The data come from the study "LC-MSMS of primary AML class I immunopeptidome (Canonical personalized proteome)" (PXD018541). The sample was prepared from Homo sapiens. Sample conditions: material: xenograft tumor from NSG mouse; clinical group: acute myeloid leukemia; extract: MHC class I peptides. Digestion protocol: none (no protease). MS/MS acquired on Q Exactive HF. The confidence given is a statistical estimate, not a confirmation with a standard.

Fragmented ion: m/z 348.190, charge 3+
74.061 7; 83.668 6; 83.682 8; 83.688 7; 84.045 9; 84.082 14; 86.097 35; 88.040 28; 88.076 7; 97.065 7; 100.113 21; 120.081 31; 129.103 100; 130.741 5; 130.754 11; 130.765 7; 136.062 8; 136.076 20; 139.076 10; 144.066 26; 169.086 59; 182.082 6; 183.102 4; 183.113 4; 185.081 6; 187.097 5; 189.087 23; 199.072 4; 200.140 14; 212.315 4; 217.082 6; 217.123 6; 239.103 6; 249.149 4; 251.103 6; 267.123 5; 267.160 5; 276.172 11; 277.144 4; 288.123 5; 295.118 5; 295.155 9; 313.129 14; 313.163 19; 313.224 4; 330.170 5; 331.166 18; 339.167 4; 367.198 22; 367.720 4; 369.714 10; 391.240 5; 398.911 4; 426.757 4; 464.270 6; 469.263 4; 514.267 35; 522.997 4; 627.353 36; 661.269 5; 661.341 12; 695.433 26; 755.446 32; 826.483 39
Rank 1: DTAKIFKGY - confident, 99%
Explained intensity: 43%
Cleavages seen: 8 of 8
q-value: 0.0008
Measured neutral mass: 1041.548 Da
Assignments: 826.48 -> y7 | 627.35 -> y5 | 514.27 -> y4 | 86.10 -> immonium L/I | 755.45 -> y6 | 120.08 -> immonium F | 88.04 -> a1 | 189.09 -> a2 | 367.20 -> y3 | 136.08 -> immonium Y | 84.08 -> immonium K-NH3 | 369.71 -> y6-NH3 2+ | 74.06 -> immonium T | 464.27 -> y8 2+ | 182.08 -> y1 | 217.08 -> b2 | 239.10 -> y2 | 330.17 -> b6-NH3 2+ | 288.12 -> b3 | 199.07 -> b2-H2O | 313.22 -> internal AKI